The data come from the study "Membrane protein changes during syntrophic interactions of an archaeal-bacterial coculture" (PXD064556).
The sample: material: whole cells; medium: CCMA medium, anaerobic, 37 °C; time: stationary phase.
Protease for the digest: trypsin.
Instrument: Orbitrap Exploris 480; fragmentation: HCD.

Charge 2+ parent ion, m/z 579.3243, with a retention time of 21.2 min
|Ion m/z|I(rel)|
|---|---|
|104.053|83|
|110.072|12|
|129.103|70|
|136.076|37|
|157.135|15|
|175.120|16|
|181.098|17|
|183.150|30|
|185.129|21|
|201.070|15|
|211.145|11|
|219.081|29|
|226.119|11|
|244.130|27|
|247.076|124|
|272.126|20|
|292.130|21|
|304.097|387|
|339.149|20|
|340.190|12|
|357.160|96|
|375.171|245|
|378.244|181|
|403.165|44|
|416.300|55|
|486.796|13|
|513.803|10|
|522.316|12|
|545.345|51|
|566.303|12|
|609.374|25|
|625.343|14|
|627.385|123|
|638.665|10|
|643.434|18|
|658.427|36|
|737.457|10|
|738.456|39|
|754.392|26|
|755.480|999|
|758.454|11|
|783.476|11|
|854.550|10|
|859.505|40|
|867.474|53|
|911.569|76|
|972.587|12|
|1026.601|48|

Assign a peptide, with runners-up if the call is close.
MDGVPIELRK
Posterior probability: 99%

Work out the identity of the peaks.
y3	416.300
y4	545.345
y5	658.427
y6	755.480
y6²⁺	378.244
y7	854.550
y8	911.569
y9	1026.601
y9²⁺	513.803
b2	247.076
b3	304.097
b4	403.165
y1-H2O	129.103
y6-NH3	738.456
a2	219.081
a4	375.171
int. PI-CO	183.150
int. PI	211.145
int. DGV	272.126
int. PIE	340.190
int. PIELR	609.374
Imm-M	104.053

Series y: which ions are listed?
y3, y4, y5, y6, y7, y8 and y9.

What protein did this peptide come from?
Tungsten-containing formylmethanofuran dehydrogenase 2 subunit B (fwdB, Q6LWL8, Methanococcus maripaludis), residues 399 to 408.

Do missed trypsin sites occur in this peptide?
n = 1; after R9.